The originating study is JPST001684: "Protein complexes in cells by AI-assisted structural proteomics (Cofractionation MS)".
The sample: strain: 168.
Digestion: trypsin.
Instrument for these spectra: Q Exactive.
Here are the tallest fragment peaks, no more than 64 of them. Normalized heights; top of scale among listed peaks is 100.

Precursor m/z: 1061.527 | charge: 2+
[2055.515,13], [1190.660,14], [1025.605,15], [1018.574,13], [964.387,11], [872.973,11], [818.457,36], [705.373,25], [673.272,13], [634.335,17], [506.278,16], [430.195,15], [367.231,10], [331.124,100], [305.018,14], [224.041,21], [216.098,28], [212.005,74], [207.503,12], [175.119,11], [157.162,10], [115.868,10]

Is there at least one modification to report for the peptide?
Yes, the peptide bears oxidation on M19.

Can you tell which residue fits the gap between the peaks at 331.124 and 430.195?
The residue matching the gap of 99.071 is valine (V), residue mass 99.068.

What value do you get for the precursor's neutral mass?
The m/z less the proton mass (1.00728), all multiplied by 2, is 2121.039 Da.

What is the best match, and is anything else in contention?
TNDVAGDGTTTATVLAQAM[+15.9949]IR - high

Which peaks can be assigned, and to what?
175.119 -> y1, 216.098 -> b2, 331.124 -> b3, 430.195 -> b4, 506.278 -> y4, 634.335 -> y5, 705.373 -> y6, 818.457 -> y7, 1018.574 -> y9, 1025.605 -> y10-CH4SO, 1190.660 -> y11

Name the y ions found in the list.
y1, y4, y5, y6, y7, y9 and y11.

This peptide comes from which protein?
Chaperonin GroEL (groEL, P28598), residues 80 to 100.

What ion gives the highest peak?
m/z 331.124 is identified as b3, representing the first 3 residues (TND), charge 1+.

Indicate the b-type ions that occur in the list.
b2, b3 and b4.